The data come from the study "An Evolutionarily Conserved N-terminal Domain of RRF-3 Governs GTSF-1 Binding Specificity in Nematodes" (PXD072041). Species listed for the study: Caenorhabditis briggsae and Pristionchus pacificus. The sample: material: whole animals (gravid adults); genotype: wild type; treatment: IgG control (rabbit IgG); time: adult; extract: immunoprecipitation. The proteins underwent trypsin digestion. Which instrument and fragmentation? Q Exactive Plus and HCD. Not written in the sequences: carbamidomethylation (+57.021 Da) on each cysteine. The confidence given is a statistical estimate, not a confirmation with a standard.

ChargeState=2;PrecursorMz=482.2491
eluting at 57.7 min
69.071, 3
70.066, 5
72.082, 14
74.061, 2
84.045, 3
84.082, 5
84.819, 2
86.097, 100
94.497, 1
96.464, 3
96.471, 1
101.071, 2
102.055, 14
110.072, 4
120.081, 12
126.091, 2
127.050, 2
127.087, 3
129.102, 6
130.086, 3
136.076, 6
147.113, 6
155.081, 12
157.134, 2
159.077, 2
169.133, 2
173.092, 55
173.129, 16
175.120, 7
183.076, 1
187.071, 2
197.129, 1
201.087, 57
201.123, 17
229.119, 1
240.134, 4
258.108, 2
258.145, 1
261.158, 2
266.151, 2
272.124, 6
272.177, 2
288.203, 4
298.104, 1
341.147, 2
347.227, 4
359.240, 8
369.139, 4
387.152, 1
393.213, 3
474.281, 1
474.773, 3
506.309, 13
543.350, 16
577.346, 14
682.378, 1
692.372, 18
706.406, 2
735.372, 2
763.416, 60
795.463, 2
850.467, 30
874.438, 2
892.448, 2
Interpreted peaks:
| m/z | ion |
|---|---|
| 84.045 | imm(E-H2O) |
| 86.097 | imm(L/I) |
| 102.055 | imm(E) |
| 120.081 | imm(F) |
| 159.077 | AD-CO internal |
| 173.092 | a2 |
| 175.120 | y1 |
| 183.076 | b2-H2O |
| 187.071 | AD internal |
| 201.087 | b2 |
| 258.108 | ADA internal |
| 272.124 | b3 |
| 288.203 | y2 |
| 359.240 | y3 |
| 369.139 | b4-H2O |
| 387.152 | b4 |
| 506.309 | y4 |
| 577.346 | y5 |
| 692.372 | y6 |
| 763.416 | y7 |
| 874.438 | y8-H2O |
| 892.448 | y8 |
Likeliest peptide: AEADAFALR (confident)
Formula: C42H66N12O14 | Calculated monoisotopic mass: 962.4821 Da | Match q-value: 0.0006 | Source protein: Acaa-2 (WBGene00305199, A0A8R1V3G5) | Location: 176-184 | Neutral mass: 962.484 Da